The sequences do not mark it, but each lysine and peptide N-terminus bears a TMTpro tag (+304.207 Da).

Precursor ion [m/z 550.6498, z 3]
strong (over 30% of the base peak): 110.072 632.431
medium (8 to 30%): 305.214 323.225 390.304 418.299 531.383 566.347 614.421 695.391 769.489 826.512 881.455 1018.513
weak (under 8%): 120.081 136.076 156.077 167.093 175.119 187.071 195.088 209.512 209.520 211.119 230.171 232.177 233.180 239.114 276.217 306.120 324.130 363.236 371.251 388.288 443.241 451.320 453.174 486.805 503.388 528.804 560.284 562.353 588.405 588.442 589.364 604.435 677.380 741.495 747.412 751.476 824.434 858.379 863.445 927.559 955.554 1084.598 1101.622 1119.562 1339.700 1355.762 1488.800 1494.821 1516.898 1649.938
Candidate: IITHGEEKD
How sure: very high
Other contenders: none
Modifications: only the fixed ones; Precursor mass error: -0.3 ppm; Bonds covered: 8 of 8; Protein match: Myosin regulatory light chain 2, ventricular/cardiac muscle isoform (MYL2, P10916); Location: 158-166; Neutral mass: 1648.928 Da; Termini: one end was not made by the enzyme
Fragment ions:
ion	m/z
y2	566.347
y3	695.391
y4	824.434
y5	881.455
y6	1018.513
y7	1119.562
y7^2	560.284
b1	418.299
b2	531.383
b3	632.431
b4	769.489
b5	826.512
b6	955.554
b7	1084.598
b8	1516.898
y3-H2O	677.380
y5-H2O	863.445
b3-H2O	614.421
b4-H2O	751.476
a1	390.304
a2	503.388
a3	604.435
a4	741.495
a6	927.559
prec	1649.938
HG-CO internal	167.093
GE internal	187.071
HG internal	195.088
TH-CO internal	211.119
TH internal	239.114
HGE-H2O internal	306.120
HGE internal	324.130
HGEE internal	453.174
EK internal	562.353
imm. H	110.072
tag ion	305.214

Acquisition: Organism(s): Homo sapiens. Digestion of the proteins employed trypsin. The mass spectrometer was Q Exactive HF-X. Peaks come from MaxQuant's processed lists, in which most multiply charged fragments are given as 1+.